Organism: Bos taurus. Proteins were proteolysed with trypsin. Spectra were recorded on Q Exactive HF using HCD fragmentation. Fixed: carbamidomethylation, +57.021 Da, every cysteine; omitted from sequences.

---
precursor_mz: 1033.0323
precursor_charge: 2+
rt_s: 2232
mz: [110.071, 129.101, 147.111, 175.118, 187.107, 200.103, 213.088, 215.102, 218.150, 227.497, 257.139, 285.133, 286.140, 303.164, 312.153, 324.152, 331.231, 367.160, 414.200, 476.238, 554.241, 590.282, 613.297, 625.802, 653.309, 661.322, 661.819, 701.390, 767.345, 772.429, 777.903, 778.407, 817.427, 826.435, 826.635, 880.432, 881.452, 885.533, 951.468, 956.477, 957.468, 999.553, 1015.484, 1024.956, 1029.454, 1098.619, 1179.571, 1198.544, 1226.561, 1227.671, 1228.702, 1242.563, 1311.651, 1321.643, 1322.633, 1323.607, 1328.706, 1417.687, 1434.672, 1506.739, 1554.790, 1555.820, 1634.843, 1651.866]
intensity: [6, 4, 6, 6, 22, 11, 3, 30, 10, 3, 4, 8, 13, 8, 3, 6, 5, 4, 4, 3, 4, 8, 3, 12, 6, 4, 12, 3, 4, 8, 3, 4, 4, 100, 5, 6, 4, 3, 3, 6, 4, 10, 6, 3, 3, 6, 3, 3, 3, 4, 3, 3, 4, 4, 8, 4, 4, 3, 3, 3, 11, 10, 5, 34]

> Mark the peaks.
147.111	y(1) +K
218.150	y(2) +A
331.231	y(3) +L
701.390	y(7)
772.429	y(8) +A
885.533	y(9) +L
999.553	y(10) +N
1098.619	y(11) +V
1227.671	y(12) +E
1328.706	y(13) +T
1554.790	y(15) +PE
777.903	y(15)(2+)
1651.866	y(16) +P
826.435	y(16)(2+)
215.102	b(2) +DV
286.140	b(3) +A
414.200	b(4) +Q
129.101	y(1)-H2O
1634.843	y(16)-NH3
817.427	y(16)-H2O(2+)
881.452	y(17)-H2O(2+)
590.282	b(6)-H2O
187.107	a(2)
200.103	internal AQ
324.152	internal PPE
554.241	internal PPETE
653.309	internal PPETEV
778.407	y(15)(2+) 13C

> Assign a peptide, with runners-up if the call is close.
#1 DVAQPPETEVNLANNAALAK (99%)

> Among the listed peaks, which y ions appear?
y1, y2, y3, y7, y8, y9, y10, y11, y12, y13, y15 and y16.